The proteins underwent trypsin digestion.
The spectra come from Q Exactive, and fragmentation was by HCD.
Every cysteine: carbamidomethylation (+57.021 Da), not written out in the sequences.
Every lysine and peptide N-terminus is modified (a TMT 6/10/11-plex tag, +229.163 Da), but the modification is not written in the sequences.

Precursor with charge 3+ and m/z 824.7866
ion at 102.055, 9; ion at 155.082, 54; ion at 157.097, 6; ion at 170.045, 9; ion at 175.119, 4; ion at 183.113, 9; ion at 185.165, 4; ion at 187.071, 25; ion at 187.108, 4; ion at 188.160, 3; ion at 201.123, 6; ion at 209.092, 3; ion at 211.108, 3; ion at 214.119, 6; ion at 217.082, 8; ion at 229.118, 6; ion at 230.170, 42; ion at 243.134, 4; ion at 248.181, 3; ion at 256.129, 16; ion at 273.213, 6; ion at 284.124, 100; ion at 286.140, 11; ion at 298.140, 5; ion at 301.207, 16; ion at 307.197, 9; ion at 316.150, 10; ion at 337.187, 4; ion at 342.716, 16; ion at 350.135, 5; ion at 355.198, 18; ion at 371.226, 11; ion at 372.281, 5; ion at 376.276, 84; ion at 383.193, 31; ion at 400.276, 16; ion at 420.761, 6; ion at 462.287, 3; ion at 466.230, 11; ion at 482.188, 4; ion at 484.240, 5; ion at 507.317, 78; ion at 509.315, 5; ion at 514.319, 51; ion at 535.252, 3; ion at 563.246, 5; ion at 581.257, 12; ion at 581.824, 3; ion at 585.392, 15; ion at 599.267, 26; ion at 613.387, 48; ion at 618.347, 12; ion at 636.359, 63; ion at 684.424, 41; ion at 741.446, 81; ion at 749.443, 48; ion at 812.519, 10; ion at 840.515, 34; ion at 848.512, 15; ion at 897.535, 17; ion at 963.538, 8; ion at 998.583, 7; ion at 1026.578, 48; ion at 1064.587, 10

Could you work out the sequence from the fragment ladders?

The precursor ion at m/z 824.7866 carries charge 3+, so its neutral mass is 2471.338 Da.

Series: y; read from: C-terminus; start: water plus a proton (19.018):
y1 376.276: +357.258 = K(+229.16)
y2 507.317: +131.041 = M
y3 636.359: +129.042 = E
y4 749.443: +113.084 = L/I
y5 848.512: +99.069 = V
y6 963.538: +115.026 = D
y7 1064.587: +101.049 = T
Subtract the last y ion from the whole peptide (MH+): 1407.76 = a gap of unknown composition

b series, N-terminal end first, starting from the mass of a proton (1.007):
b1 301.207: +300.200 = A with the terminal +229.16
b2 400.276: +99.069 = V
b3 514.319: +114.043 = N
b4 613.387: +99.068 = V
b5 684.424: +71.037 = A
b6 741.446: +57.022 = G
b7 840.515: +99.069 = V
b8 897.535: +57.020 = G
b9 1026.578: +129.043 = E

Given the precursor mass, the b ion at 1026.578 and the y ion at 1064.587 break bonds that are 382.19 apart: a gap of unknown composition

So far the sequence reads AVNVAGVGE(382.19 Da)TDVLEMK, with masses in place of the unread parts. L = Leu or Ile.

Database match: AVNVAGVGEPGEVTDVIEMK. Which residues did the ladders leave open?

The gap of 382.19 is PGEV, calculated 382.185.
The peptide's calculated mass is 2471.335 Da.

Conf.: 0.99
Peak annotations: 102.06 -> Imm-E, 155.08 -> internal PG, 157.10 -> internal GV, 183.11 -> internal VT-H2O, 187.07 -> internal GE, 201.12 -> internal VT, 211.11 -> internal EV-H2O, 214.12 -> internal VN, 217.08 -> internal TD, 229.12 -> internal EV, 230.17 -> tag ion, 243.13 -> internal IE, 273.21 -> a1+, 284.12 -> internal GEP, 286.14 -> internal VGE, 298.14 -> internal VTD-H2O, 301.21 -> b1+, 316.15 -> internal VTD, 372.28 -> a2+, 376.28 -> y1+, 383.19 -> internal VGEP, 400.28 -> b2+, 484.24 -> internal PGEVT, 507.32 -> y2+, 514.32 -> b3+, 585.39 -> a4+, 599.27 -> internal PGEVTD, 613.39 -> b4+, 618.35 -> y3-H2O+, 636.36 -> y3+, 684.42 -> b5+, 741.45 -> b6+, 749.44 -> y4+, 812.52 -> a7+, 840.52 -> b7+, 848.51 -> y5+, 897.54 -> b8+, 963.54 -> y6+, 998.58 -> a9+, 1026.58 -> b9+, 1064.59 -> y7+